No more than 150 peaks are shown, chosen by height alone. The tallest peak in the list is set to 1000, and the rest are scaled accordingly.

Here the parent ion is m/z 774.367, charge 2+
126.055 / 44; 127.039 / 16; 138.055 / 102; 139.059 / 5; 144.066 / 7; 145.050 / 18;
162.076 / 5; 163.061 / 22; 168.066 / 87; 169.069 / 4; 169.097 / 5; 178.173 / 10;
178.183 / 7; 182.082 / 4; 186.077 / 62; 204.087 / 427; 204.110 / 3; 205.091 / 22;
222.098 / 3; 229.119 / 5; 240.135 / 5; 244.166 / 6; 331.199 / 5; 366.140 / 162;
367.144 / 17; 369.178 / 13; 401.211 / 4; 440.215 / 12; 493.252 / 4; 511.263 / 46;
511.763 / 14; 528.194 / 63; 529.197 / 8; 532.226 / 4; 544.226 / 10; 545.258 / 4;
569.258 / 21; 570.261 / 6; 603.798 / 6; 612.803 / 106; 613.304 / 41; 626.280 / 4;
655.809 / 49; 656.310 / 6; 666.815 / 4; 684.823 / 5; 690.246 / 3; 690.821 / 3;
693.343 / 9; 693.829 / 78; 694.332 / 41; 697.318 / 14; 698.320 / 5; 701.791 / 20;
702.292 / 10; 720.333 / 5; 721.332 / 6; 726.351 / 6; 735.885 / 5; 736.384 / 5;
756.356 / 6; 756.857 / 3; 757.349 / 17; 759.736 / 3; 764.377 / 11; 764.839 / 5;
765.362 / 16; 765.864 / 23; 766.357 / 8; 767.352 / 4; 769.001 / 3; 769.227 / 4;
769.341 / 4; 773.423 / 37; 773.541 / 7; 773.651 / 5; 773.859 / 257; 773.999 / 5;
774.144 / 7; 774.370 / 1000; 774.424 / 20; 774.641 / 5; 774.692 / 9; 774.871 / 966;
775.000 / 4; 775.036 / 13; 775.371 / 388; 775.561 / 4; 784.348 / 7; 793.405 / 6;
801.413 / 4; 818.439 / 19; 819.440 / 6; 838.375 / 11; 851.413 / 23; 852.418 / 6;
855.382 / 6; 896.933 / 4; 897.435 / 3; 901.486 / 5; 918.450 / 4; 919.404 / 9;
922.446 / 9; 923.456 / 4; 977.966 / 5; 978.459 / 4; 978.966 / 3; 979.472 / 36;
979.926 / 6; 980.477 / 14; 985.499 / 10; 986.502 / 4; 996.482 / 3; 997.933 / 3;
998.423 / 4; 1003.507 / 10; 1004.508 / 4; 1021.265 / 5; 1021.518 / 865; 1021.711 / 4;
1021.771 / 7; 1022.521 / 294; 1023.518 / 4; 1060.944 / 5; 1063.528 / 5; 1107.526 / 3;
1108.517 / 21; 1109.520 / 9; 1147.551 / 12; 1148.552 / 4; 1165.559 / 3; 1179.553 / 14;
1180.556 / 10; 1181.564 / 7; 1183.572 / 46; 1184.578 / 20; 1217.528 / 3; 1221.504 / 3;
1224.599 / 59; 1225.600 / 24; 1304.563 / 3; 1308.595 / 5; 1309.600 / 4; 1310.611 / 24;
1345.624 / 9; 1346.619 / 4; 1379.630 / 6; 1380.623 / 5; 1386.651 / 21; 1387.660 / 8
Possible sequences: {"PAAEAEGASASSTSSPK": 0.90}
Calculated monoisotopic mass: 1546.7111 Da
Explained intensity: 22%
Bond coverage: 11 of 16
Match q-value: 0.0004
Source protein: Myristoylated alanine-rich C-kinase substrate (Marcks, P26645)
Position in protein: 114-130
Order taken from the database: P1-A2, S11-S14, P16-K17
Peak annotations: 774.370 p^2+, 979.472 y11, 851.413 y9, 765.864 p-H2O^2+ isotope, 569.258 b6, 1108.517 y12, 765.362 p-H2O^2+, 980.477 y11 isotope, 697.318 b8, 1179.553 y13, 369.178 b4, 440.215 b5, 764.377 y8, 1180.556 y13 isotope, 693.343 y7, 1109.520 y12 isotope, 922.446 y10, 1181.564 y13 2nd isotope, 784.348 b9, 244.166 y2, 756.356 a9, 570.261 b6 isotope, 1379.630 y15, 852.418 y9 isotope, 855.382 b10, 240.135 b3, 169.097 b2, 1308.595 y14, 698.320 b8 isotope, 1380.623 y15 isotope, 331.199 y3, 626.280 b7, 1309.600 y14 isotope, 923.456 y10 isotope, 1217.528 b14, 1304.563 b15

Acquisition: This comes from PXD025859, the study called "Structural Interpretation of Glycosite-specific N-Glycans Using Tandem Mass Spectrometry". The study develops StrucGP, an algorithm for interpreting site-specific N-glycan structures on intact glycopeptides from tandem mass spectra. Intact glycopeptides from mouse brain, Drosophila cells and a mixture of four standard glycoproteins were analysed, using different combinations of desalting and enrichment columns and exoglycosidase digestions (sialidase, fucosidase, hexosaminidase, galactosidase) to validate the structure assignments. Conditions of this sample: organism: Mus musculus; material: brain; treatment: sialidase. The proteins were cleaved with trypsin. Fragmentation was carried out by HCD, with Orbitrap Fusion Lumos as the instrument.